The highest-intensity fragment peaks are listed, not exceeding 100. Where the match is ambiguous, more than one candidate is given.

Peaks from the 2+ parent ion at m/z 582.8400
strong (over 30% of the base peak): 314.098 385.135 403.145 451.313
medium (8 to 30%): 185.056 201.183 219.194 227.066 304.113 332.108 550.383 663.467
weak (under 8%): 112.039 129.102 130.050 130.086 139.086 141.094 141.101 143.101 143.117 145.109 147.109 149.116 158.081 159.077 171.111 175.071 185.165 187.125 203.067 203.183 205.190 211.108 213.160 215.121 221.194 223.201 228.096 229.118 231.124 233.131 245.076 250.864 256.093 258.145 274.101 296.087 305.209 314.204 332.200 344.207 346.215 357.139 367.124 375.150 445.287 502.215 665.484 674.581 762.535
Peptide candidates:
- (ac)-SDSAVLVK(itraq8) (firm, 99%)
Mass error: -4.3 ppm
Matched intensity: 77%
Cleavages seen: 7 of 7
Taxon: Phaeodactylum tricornutum
Order taken from the database: none
Peak identities: 314.098 is b3-H2O, 385.135 is b4-H2O, 451.313 is y1, 403.145 is b4, 227.066 is b2-H2O, 550.383 is y2, 332.108 is b3, 185.056 is DS-H2O internal, 663.467 is y3, 304.113 is a3, 502.215 is b5, 130.050 is b1, 245.076 is b2, 185.165 is VL-CO internal, 305.209 is intact tag, 762.535 is y4, 256.093 is DSA-H2O internal, 175.071 is DS-CO internal, 213.160 is VL internal, 171.111 is AV internal, 375.150 is a4, 143.117 is AV-CO internal, 203.067 is DS internal, 258.145 is SAV internal, 274.101 is DSA internal, 159.077 is SA internal

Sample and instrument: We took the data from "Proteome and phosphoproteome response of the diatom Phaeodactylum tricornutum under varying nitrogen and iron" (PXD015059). The sample was taken from Phaeodactylum tricornutum. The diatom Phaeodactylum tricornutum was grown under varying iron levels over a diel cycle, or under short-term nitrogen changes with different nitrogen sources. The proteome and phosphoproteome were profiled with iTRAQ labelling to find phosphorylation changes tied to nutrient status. Recorded for this sample: material: cells. The sample was digested using trypsin. Mass spectrometer used: LTQ Orbitrap Velos.